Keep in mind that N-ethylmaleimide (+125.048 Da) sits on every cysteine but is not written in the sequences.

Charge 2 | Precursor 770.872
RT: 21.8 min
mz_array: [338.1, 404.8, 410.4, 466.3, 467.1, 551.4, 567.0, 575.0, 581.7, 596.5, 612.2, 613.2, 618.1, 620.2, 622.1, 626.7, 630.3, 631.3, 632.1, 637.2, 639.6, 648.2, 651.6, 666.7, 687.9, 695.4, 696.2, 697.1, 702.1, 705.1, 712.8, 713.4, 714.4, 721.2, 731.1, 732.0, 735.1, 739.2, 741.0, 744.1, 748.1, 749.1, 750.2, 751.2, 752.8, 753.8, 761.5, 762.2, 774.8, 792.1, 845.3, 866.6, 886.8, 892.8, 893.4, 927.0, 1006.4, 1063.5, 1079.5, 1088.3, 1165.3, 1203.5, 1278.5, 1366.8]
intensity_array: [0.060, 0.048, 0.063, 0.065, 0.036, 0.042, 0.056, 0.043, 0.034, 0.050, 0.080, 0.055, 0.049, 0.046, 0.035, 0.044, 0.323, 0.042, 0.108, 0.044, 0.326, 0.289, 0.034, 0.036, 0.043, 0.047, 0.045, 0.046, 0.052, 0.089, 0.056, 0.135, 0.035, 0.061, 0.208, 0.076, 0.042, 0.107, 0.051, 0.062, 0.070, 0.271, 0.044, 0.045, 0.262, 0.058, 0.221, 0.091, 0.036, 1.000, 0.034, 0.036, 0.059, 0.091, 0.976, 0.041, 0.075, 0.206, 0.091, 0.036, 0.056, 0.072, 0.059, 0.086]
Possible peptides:
- VYSQGITPQNDYR - 99%
Mods: none
Elemental formula: C67H101N19O23
Monoisotopic mass: 1539.7318 Da
Bond coverage: 9 of 12
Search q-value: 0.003
Neutral mass: 1539.729 Da
Peptide ends: one end was not made by the enzyme
Stretches of unproven order: V1-Y2, S3-Q4, P8-Q9
Explained peaks: 338.1 (y_2+ +YR); 567.0 (y_4+ +ND); 792.1 (y_6+ +PQ); 893.4 (y_7+ +T); 1006.4 (y_8+ +I); 1063.5 (y_9+ +G); 1278.5 (y_11+ +SQ); 639.6 (y_11++); 648.2 (b_6+); 749.1 (b_7+ +T); 1088.3 (b_10+ +PQN); 1203.5 (b_11+ +D); 1366.8 (b_12+ +Y); 630.3 (b_6-H2O+); 761.5 (precursor-H2O++); 750.2 (b_7+ 13C)

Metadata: Protease for the digest: trypsin. Instrument and fragmentation method: Orbitrap Fusion Lumos, CID. Expect fragment mass errors of up to 0.5 m/z.